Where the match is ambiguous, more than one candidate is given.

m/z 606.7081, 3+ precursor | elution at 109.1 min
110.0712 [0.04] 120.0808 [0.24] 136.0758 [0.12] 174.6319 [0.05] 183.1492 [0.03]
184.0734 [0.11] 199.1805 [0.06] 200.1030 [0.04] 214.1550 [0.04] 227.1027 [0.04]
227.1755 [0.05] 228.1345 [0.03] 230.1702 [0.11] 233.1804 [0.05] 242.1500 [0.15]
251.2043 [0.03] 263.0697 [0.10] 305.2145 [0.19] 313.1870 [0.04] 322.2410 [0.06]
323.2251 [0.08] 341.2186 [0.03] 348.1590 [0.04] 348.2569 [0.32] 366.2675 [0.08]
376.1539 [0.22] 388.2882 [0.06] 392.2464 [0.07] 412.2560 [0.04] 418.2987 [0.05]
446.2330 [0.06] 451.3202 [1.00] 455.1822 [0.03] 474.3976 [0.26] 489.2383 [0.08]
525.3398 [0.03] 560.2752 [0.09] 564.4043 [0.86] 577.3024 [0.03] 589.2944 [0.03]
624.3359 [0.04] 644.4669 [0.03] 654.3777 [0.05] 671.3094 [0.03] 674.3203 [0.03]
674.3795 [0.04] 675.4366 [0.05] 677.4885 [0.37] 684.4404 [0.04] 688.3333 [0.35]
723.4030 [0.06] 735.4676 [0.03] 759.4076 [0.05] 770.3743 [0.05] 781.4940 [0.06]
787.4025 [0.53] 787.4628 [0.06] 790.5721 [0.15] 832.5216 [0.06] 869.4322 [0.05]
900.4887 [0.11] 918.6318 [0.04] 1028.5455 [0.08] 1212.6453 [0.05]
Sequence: M[+15.9949]DILAQVLQILLK[+304.2071], 99%
Modifications: oxidation on M1 and a TMTpro tag on K13
Elemental formula: C77[13C]7H149N17[15N]2O22S
Precursor error: +0.2 ppm
Explained intensity: 66%
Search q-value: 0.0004
Taxon: Rattus norvegicus
Precursor neutral mass: 1817.102 Da
Order taken from the database: M1-D2
Assignments: 451.3202 (y1 +K[+304.2071]) | 564.4043 (y2 +L) | 677.4885 (y3 +L) | 790.5721 (y4 +I) | 918.6318 (y5 +Q) | 263.0697 (b2 +M[+15.9949]D) | 376.1539 (b3 +I) | 489.2383 (b4 +L) | 560.2752 (b5 +A) | 688.3333 (b6 +Q) | 787.4025 (b7 +V) | 900.4887 (b8 +L) | 1028.5455 (b9 +Q) | 624.3359 (b6-CH4SO) | 671.3094 (b6-NH3) | 723.4030 (b7-CH4SO) | 770.3743 (b7-NH3) | 348.1590 (a3) | 759.4076 (a7) | 199.1805 (int(IL-CO)) | 200.1030 (int(AQ)) | 214.1550 (int(LQ-CO)) | 227.1755 (int(IL)) | 228.1345 (int(QV)) | 242.1500 (int(LQ)) | 313.1870 (int(LAQ)) | 341.2186 (int(QVL)) | 412.2560 (int(LAQV)) | 305.2145 (whole tag)

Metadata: The specimen is from Rattus norvegicus. Experimental condition: material: hippocampus; time: young adult (8 weeks old at start); tmt mix: ethanol gavage and water gavage rats; fraction: 3. Proteins were cut into peptides with trypsin. The spectra were recorded on Q Exactive HF.